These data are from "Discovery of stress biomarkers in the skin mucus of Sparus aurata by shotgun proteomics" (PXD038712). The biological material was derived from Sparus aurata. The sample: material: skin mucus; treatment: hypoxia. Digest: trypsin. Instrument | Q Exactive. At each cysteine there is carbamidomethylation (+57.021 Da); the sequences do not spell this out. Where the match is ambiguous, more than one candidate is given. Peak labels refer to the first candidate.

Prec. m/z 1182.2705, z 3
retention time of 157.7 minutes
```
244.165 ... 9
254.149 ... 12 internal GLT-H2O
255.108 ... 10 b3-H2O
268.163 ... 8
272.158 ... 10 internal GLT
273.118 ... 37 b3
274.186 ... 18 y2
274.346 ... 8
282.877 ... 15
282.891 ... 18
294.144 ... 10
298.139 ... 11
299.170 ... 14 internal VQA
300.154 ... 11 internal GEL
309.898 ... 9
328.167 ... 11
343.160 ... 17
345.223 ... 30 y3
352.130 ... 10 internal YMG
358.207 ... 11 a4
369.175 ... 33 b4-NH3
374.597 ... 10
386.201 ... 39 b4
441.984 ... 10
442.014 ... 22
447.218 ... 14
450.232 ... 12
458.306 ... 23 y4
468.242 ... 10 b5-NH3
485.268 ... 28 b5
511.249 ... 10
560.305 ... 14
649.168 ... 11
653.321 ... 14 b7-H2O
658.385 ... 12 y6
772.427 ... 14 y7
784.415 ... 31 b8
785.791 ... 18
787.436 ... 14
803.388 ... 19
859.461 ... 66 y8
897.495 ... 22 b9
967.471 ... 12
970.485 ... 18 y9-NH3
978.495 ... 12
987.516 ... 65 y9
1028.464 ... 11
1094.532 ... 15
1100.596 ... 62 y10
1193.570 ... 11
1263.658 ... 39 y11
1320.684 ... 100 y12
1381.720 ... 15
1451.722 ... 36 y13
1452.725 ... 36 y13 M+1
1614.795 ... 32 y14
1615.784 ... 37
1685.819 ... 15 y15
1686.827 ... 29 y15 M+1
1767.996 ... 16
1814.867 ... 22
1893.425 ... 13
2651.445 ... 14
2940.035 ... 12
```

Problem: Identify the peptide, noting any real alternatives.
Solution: GSQLVGELIDSYGLTVVQAYMGYIQSNAELAVR, 0.99

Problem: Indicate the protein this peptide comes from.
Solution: 5-oxoprolinase, ATP-hydrolysing (OPLAH, A0A671WEW8), residues 950 to 982.